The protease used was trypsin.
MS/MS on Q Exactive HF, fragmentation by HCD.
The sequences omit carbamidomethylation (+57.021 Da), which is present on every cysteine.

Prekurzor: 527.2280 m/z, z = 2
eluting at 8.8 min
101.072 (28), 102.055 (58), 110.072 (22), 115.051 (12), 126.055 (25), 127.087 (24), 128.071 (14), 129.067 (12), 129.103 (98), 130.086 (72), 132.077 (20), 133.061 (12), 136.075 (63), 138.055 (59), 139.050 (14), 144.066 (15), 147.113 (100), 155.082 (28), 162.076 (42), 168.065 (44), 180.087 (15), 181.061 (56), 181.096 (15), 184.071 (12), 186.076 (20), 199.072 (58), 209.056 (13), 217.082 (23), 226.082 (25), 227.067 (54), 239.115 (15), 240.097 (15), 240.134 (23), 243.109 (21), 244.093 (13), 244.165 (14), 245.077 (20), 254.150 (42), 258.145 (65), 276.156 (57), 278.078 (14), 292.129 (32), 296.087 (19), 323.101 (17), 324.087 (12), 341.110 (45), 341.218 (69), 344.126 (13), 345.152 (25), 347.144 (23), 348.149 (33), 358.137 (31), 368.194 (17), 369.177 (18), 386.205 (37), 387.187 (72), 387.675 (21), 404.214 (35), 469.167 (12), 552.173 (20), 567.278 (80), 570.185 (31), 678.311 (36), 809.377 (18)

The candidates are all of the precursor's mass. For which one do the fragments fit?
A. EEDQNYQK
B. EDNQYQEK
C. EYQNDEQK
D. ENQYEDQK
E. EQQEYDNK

The answer is EDNQYQEK, option B.

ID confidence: 99%
Interpreted peaks: imm Q at 101.07 | a1 at 102.06 | y1-H2O at 129.10 | y1-NH3 at 130.09 | imm Y at 136.08 | y1 at 147.11 | a2 at 217.08 | b2-H2O at 227.07 | internal NQ at 243.11 | b2 at 245.08 | y2-H2O at 258.15 | y2 at 276.16 | internal QY at 292.13 | b3-H2O at 341.11 | internal DNQ at 358.14 | y3-H2O at 386.21 | y3-NH3 at 387.19 | y3 at 404.21 | b4-H2O at 469.17 | y4 at 567.28 | y5-NH3 at 678.31 | y6 at 809.38